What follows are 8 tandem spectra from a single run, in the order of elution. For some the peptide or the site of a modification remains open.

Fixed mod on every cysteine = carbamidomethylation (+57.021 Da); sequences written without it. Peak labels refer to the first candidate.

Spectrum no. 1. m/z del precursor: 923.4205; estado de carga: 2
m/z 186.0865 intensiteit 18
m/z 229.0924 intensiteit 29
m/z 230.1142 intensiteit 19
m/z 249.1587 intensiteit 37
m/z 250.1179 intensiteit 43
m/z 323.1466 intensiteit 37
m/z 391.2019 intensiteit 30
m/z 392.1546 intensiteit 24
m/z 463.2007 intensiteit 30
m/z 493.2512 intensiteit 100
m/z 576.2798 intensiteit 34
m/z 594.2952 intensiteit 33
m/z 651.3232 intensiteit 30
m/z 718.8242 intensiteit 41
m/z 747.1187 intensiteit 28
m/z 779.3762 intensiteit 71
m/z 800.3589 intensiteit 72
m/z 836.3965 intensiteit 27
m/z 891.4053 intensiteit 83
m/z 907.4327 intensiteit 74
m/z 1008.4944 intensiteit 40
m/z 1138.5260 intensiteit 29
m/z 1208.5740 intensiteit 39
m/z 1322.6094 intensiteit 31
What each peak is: b2 +AN (186.09) | b3 +H (323.15) | b5 +GI (493.25) | b6 +T (594.30) | b7 +G (651.32) | b8 +Q (779.38) | b9 +G (836.40) | b10 +A (907.43) | b11 +T (1008.49) | b13 +EA (1208.57) | b14 +N (1322.61) | b15++ +N (718.82) | b16++ +Y (800.36) | b6-H2O (576.28) | NN internal (229.09) | GAT internal (230.11) | NNY internal (392.15)
Hits:
* ANHGITGQGATEANNYID, confident
Monoisotopic mass: 1844.8289 Da; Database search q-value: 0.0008

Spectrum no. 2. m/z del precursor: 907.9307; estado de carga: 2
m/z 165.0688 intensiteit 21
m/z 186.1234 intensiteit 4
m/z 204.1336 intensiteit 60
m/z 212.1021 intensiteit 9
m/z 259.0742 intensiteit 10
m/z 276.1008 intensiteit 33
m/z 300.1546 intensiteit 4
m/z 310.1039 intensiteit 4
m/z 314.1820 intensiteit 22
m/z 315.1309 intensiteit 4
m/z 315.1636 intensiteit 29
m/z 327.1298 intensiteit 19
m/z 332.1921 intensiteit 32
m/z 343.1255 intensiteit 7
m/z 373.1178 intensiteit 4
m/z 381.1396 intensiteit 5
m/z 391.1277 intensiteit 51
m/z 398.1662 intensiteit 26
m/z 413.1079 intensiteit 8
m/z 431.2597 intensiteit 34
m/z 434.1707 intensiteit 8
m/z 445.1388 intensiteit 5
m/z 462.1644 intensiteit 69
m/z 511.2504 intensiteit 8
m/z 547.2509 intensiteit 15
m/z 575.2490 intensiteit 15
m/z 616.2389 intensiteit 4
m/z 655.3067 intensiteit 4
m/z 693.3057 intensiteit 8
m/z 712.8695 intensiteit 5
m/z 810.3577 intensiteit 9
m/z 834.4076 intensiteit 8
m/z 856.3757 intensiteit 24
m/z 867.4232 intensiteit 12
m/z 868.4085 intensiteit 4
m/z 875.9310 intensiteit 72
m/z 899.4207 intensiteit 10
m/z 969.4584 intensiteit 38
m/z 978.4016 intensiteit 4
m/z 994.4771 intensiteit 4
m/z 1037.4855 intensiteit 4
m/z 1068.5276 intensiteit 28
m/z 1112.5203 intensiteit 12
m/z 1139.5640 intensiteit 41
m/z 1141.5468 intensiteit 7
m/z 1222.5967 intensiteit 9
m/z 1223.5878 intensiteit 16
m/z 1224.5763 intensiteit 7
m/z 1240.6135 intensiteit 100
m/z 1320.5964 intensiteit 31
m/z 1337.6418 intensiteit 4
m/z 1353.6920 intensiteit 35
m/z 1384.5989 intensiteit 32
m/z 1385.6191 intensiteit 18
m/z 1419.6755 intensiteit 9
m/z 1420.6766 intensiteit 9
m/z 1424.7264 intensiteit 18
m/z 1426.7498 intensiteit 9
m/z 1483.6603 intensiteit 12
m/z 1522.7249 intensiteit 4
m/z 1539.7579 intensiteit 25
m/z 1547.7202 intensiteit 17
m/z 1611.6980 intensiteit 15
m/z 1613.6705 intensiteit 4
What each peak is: y2 +GK (204.13) | y3 +Q (332.19) | y4 +V (431.26) | y6 +SD(+21.98) (655.31) | y8 +NS (856.38) | y9 +I (969.46) | y10 +V (1068.53) | y11 +A (1139.56) | y12 +T (1240.61) | y13 +I (1353.69) | y14 +A (1424.73) | y14++ (712.87) | y15 +D (1539.76) | y16++ +Q (834.41) | b2 +M(+15.99)Q (276.10) | b3 +D (391.13) | b4 +A (462.16) | b5 +I (575.25) | b13 (1384.60) | b14 +V (1483.66) | y2-H2O (186.12) | y3-H2O (314.18) | y3-NH3 (315.16) | y12-H2O (1222.60) | y12-NH3 (1223.59) | y15-NH3 (1522.72) | b2-CH4SO (212.10) | b2-NH3 (259.07) | b3-CH4SO (327.13) | b3-H2O (373.12) | b4-CH4SO (398.17) | b4-NH3 (445.14) | b5-CH4SO (511.25) | b13-CH4SO (1320.60) | b14-CH4SO (1419.68) | b15-CH4SO (1547.72) | a4 (434.17) | a5 (547.25) | precursor-CH4SO++ (875.93) | precursor-NH3++ (899.42) | DAI internal (300.15) | QDA internal (315.13) | b14-CH4SO isotope (1420.68)
Hits:
* M(+15.99)QDAITAVINSSDVQGK, carrying a sodium ion in place of a proton (+21.982 Da) at an undetermined site, fairly confident

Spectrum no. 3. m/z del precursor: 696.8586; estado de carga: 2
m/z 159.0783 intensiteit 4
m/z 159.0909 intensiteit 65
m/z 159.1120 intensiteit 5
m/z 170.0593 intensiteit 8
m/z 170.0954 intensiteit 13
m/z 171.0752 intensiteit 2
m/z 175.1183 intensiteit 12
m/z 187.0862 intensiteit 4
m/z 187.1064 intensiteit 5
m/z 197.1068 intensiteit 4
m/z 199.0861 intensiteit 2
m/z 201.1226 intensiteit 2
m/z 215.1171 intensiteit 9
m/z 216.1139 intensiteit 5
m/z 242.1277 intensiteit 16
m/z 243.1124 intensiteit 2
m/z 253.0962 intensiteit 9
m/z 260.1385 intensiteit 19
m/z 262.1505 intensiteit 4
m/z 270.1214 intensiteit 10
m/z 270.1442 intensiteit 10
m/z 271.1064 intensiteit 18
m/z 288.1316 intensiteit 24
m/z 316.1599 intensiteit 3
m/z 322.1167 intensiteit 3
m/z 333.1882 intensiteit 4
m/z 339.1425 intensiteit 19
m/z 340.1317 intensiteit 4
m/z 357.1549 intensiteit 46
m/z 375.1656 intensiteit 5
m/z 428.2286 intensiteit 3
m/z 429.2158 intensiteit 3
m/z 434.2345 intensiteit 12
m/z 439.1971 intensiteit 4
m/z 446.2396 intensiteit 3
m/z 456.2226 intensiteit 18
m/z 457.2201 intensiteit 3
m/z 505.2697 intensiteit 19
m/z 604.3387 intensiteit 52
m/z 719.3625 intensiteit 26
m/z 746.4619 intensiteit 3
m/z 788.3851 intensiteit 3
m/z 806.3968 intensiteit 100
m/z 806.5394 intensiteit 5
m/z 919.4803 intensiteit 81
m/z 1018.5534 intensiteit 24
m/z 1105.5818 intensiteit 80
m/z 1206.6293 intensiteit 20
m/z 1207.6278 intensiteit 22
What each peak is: no ion series assigned
Hits: no peptide assigned

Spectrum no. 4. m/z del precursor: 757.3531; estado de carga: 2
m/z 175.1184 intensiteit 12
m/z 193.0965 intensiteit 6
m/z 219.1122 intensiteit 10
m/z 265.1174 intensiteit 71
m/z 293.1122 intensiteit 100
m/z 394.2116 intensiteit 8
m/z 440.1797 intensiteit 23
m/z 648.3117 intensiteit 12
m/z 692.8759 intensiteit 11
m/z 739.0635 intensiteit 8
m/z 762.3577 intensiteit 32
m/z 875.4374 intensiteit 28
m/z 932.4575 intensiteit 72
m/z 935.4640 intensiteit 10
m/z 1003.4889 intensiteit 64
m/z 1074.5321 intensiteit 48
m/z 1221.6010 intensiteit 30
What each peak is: no ion series assigned
Hits: not identified

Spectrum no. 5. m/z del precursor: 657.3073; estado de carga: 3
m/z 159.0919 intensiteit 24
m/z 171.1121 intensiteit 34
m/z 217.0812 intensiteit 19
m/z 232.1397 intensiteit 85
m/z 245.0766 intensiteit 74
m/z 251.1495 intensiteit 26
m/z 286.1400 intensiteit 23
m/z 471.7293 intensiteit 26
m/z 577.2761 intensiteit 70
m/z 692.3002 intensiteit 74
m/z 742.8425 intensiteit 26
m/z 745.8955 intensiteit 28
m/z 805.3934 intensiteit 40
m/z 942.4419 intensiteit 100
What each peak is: no ion series assigned
Hits: unidentified

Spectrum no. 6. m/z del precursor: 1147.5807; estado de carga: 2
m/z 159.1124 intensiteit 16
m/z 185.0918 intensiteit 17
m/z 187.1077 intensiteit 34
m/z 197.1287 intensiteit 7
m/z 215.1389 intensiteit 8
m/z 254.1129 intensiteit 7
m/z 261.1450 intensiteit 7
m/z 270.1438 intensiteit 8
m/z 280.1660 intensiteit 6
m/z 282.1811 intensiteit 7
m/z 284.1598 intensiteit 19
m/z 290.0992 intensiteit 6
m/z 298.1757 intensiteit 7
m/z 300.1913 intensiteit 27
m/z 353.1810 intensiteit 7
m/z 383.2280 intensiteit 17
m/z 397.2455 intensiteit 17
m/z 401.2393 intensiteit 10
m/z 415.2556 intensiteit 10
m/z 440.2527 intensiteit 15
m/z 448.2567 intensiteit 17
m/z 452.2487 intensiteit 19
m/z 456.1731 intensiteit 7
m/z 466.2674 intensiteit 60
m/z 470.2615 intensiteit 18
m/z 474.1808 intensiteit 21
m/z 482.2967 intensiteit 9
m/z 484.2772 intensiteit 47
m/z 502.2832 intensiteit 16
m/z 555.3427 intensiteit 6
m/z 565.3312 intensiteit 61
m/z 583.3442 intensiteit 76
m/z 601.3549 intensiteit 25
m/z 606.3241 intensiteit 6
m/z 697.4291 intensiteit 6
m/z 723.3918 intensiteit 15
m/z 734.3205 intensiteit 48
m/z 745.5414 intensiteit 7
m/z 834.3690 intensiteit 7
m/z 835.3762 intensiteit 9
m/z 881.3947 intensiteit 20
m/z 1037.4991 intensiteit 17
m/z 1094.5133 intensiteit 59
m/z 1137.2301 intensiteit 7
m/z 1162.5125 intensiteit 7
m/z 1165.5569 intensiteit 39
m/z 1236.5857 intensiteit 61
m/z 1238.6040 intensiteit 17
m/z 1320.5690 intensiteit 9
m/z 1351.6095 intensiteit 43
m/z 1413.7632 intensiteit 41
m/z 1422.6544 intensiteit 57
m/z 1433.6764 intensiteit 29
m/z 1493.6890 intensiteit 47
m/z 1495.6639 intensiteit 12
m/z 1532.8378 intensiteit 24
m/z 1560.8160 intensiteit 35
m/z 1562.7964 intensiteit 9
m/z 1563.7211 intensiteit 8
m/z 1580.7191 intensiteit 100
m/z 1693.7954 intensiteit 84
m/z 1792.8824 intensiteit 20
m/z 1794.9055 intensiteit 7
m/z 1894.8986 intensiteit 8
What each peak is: y2 +LE (261.15) | y7 (734.32) | y8 +F (881.39) | y9 +R (1037.50) | y10 +G (1094.51) | y11 +A (1165.56) | y12 +A (1236.59) | y13 +D (1351.61) | y14 +A (1422.65) | y15 +A (1493.69) | y17 +VT (1693.80) | y18 +V (1792.88) | b2 +SV (187.11) | b3 +I (300.19) | b4 +T (401.24) | b5 +T (502.28) | b6 +V (601.35) | b15 (1413.76) | b16 +F (1560.82) | b3-H2O (282.18) | b4-H2O (383.23) | b5-H2O (484.28) | b6-H2O (583.34) | a2 (159.11) | a16 (1532.84) | PS internal (185.09) | IT-H2O internal (197.13) | IT internal (215.14) | SSD internal (290.10) | VITT internal (415.26) | PSSSD internal (474.18)
Hits:
* SVITTVVTAADAAGRFPSSSDLE, confident
Monoisotopic mass: 2293.1438 Da; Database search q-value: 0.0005

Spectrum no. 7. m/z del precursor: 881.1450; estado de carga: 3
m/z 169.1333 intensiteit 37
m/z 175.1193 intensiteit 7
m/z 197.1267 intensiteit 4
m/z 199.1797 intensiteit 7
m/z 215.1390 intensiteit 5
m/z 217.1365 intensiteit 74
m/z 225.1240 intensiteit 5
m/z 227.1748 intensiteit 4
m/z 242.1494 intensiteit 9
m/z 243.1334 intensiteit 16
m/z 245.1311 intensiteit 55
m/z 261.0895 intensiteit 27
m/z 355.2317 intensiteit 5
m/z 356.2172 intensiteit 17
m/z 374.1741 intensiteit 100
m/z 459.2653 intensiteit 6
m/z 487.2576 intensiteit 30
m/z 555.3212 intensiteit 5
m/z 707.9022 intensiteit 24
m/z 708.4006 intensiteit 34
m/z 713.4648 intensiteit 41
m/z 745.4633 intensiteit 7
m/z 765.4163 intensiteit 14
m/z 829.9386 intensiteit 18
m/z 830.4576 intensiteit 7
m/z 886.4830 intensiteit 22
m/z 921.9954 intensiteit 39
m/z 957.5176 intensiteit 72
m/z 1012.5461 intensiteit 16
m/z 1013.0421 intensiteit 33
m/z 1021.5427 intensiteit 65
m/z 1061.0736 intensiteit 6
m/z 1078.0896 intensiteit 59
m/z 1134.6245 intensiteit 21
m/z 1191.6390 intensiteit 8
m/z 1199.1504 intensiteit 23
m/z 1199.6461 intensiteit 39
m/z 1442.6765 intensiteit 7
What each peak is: no ion series assigned
Hits: not identified

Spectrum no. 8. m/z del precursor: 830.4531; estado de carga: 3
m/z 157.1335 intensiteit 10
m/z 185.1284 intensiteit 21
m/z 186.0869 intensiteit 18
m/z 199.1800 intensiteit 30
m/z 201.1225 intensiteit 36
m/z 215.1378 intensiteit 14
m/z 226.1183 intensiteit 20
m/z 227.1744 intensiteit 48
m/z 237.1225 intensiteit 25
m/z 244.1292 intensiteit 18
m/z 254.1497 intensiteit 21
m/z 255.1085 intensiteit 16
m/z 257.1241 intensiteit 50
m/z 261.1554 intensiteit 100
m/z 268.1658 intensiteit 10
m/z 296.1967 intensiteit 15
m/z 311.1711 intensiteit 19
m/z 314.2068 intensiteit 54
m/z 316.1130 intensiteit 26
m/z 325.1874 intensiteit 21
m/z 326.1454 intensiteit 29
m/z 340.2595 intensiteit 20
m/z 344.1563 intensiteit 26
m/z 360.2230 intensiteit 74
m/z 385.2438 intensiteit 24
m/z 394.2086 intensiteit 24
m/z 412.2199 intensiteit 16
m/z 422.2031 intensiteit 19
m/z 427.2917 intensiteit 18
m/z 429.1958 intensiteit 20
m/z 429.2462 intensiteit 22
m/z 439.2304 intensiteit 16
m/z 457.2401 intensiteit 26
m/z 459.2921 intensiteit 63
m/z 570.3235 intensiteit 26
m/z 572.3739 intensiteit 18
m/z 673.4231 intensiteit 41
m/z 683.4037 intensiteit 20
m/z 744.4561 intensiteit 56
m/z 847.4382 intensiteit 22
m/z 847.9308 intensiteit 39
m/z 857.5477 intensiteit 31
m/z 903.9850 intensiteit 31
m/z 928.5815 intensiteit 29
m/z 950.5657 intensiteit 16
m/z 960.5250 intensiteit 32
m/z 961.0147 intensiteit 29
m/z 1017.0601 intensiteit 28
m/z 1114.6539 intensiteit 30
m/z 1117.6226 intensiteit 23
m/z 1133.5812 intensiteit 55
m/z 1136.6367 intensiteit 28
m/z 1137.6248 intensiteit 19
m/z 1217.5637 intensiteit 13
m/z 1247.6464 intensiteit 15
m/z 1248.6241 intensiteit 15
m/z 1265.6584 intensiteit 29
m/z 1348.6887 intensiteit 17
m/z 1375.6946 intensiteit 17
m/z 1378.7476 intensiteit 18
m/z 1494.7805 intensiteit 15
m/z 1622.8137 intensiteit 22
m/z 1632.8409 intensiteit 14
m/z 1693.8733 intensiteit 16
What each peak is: y2 +NK (261.16) | y3 +V (360.22) | y4 +V (459.29) | y5 +L (572.37) | y6 +T (673.42) | y7 +A (744.46) | y8 +L (857.55) | y9 +A (928.58) | y11 +GE (1114.65) | y12 +E(+21.98) (1265.66) | y13 +I (1378.75) | y15 +ED (1622.81) | y16 +A (1693.87) | y16++ (847.44) | y17++ +I (903.99) | y18++ +I (960.53) | y19++ +L (1017.06) | b3 +AGQ (257.12) | b4 +S (344.16) | b5 +L (457.24) | b6 +L (570.32) | b7 +I (683.40) | b13 (1375.69) | b16 +GEA (1632.84) | y2-NH3 (244.13) | y12-H2O (1247.65) | y12-NH3 (1248.62) | b4-H2O (326.15) | b5-H2O (439.23) | a5 (429.25) | IA-CO internal (157.13) | IA internal (185.13) | GQ internal (186.09) | LL-CO internal (199.18) | SL internal (201.12) | TL internal (215.14) | LL internal (227.17) | SLL-H2O internal (296.20) | SLL internal (314.21) | AED internal (316.11) | LLI internal (340.26) | ATLV internal (385.24) | SLLI internal (427.29) | IAED internal (429.20)
Hits:
* AGQSLLIIAEDIEGEALATLVVNK + a sodium ion in place of a proton (+21.982 Da) (site open), fairly confident

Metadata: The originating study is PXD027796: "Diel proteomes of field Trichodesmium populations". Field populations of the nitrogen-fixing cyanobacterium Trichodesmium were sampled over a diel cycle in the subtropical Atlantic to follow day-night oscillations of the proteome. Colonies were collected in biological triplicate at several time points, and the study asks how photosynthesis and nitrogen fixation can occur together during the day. Sample conditions: organism: Trichodesmium; material: colonies of mixed morphology; setting: open ocean surface, subtropical Atlantic; extract: SDS protein extract, tryptic digest. Protease for the digest: trypsin. The spectra were recorded on Q Exactive HF.